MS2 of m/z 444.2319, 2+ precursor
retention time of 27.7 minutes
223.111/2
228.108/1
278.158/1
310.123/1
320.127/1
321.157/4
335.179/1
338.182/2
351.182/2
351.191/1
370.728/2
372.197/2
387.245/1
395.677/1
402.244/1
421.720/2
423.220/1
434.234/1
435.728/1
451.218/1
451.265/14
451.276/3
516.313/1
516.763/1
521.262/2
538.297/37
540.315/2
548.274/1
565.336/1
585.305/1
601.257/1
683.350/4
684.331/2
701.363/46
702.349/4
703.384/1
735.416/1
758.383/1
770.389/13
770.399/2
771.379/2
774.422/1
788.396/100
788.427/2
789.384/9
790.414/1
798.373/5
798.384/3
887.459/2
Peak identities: 321.157: y2-NH3; 338.182: y2; 351.182: y5++; 434.234: y3-NH3; 435.728: prec-NH3++; 451.218: internal SYSI; 451.265: y3; 521.262: y4-NH3; 538.297: y4; 683.350: y5-H2O; 684.331: y5-NH3; 701.363: y5; 770.389: y6-H2O; 771.379: y6-NH3; 788.396: y6; 887.459: prec
Peptide call: VSYSIYR
How sure: high, 99%
Modified residues: none
Explained intensity: 79%
Bond coverage: 5 of 6
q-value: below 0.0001
Neutral mass: 886.449 Da
Order not shown by the fragments: Y6-R7

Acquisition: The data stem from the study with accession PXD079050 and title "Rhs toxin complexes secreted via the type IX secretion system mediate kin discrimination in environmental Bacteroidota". Sample source (organism): Chryseobacterium nematophagum. Sample conditions: material: culture supernatant (secreted proteins); genotype: wild type; time: overnight culture; extract: TCA precipitation. Enzymatic digestion was performed using trypsin. Instrument used: timsTOF HT.